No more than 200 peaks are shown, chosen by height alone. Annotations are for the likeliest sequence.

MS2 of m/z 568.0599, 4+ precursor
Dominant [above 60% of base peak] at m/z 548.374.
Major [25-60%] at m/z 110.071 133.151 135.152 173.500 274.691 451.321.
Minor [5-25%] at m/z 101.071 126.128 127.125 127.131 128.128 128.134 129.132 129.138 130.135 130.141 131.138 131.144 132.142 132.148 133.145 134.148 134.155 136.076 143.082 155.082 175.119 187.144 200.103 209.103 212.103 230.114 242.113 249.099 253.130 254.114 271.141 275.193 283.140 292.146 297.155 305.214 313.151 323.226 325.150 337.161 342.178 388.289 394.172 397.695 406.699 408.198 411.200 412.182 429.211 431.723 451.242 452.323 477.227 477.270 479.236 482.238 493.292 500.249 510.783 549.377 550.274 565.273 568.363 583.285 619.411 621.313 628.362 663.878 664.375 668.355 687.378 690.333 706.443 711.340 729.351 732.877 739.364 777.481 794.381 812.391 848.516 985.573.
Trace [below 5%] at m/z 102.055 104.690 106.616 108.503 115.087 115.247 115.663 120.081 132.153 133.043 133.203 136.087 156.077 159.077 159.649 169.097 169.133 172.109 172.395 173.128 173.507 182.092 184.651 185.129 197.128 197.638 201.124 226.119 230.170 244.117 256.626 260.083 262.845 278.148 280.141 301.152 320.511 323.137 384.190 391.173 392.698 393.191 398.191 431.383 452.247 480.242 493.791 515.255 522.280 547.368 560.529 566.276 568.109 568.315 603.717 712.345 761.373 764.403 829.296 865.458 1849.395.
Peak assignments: 451.321 y1 +K(+304.21), 548.374 y2 +P, 274.691 y2^2, 619.411 y3 +A, 706.443 y4 +S, 777.481 y5 +A, 848.516 y6 +A, 985.573 y7 +H, 493.292 y7^2, 628.362 y10^2 +AAQ, 663.878 y11^2 +A, 200.103 b2 +QA, 271.141 b3 +A, 342.178 b4 +A, 429.211 b5 +S, 500.249 b6 +A, 729.351 b8 +TQ, 182.092 b2-H2O, 253.130 b3-H2O, 254.114 b3-NH3, 325.150 b4-NH3, 411.200 b5-H2O, 412.182 b5-NH3, 482.238 b6-H2O, 583.285 b7-H2O, 711.340 b8-H2O, 812.391 b9-H2O, 101.071 a1, 172.109 a2, 115.087 internal AA-CO, 143.082 internal AA, 159.077 internal AS, 169.097 internal AP, 185.129 internal IA, 209.103 internal HA, 212.103 internal TQ-H2O, 230.114 internal TQ, 280.141 internal HAA, 283.140 internal ATQ-H2O, 301.152 internal ATQ, 337.161 internal AQH, 408.198 internal AAQH, 110.071 H immonium, 305.214 tag ion, 126.128 reporter ion, 127.125 reporter ion, 127.131 reporter ion, 128.128 reporter ion, 128.134 reporter ion, 129.132 reporter ion, 129.138 reporter ion, 130.135 reporter ion, 130.141 reporter ion, 131.138 reporter ion, 131.144 reporter ion, 132.142 reporter ion, 132.148 reporter ion, 132.153 reporter ion, 133.145 reporter ion, 133.151 reporter ion, 134.148 reporter ion, 134.155 reporter ion, 135.152 reporter ion, 275.193 y2^2 isotope, 452.323 y1 isotope, 493.791 y7^2 isotope, 549.377 y2 isotope, 664.375 y11^2 isotope, 712.345 b8-H2O isotope
Sequence: QAAASATQTIAAAQHAASAPK(+304.21), probability 0.99
Modified residues: a TMTpro tag on K21 | Molecular formula: C90[13C]7H162N28[15N]2O32 | Calculated mass: 2268.2147 Da | Precursor mass error: -1.8 ppm | Backbone bonds with an ion: 15 of 20 | Taxon: Mus musculus | Precursor neutral mass: 2268.210 Da | Order not shown by the fragments: Q1-A2, T7-Q8, T9-I10, A12-Q14

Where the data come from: Species: Mus musculus. The sample was digested using trypsin. Instrument: Orbitrap Fusion (fragmentation by HCD).